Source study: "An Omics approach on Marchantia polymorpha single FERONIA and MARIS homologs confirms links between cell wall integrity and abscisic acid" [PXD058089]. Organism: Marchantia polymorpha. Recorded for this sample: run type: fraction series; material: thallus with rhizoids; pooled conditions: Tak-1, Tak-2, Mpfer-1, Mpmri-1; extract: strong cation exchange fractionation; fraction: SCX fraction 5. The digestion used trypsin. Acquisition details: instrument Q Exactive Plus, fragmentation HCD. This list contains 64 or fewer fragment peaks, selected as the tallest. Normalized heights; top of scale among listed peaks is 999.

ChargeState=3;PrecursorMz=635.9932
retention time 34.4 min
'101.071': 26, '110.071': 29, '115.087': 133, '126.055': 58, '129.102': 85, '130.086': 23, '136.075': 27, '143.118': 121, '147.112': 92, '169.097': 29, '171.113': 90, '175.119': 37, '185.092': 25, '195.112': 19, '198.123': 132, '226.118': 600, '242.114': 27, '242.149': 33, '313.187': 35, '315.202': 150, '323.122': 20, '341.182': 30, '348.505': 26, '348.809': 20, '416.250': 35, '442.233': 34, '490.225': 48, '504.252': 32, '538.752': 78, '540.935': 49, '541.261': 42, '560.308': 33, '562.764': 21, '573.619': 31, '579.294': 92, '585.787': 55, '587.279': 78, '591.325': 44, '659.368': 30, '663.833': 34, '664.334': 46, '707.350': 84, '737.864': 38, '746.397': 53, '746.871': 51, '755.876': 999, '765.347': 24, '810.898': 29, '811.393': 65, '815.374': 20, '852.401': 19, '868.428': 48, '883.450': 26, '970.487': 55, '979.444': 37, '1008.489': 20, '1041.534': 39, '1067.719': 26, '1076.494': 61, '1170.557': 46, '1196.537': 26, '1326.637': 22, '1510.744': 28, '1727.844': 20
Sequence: VAPQPSGVEASHSVGSTPAK 0.99
Formula: C81H132N24O29
Bonds covered: 14 of 19
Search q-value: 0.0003
Neutral mass: 1904.958 Da
Ions assigned: 147.112 y1, 315.202 y3, 416.250 y4, 560.308 y6, 659.368 y7, 746.397 y8, 883.450 y9, 442.233 y9++, 970.487 y10, 1041.534 y11, 1170.557 y12, 585.787 y12++, 663.833 y14++, 707.350 y15++, 1510.744 y16, 755.876 y16++, 868.428 y18++, 579.294 y18+++, 171.113 b2, 129.102 y1-H2O, 130.086 y1-NH3, 746.871 y16-H2O++, 810.898 y17-H2O++, 811.393 y17-NH3++, 143.118 a2, 169.097 AP internal, 185.092 PS internal, 198.123 PQ-CO internal, 226.118 PQ internal, 242.114 PSG internal, 341.182 PSGV internal, 541.261 PSGVEA internal, 101.071 immonium Q, 110.071 immonium H, 664.334 y14++ M+1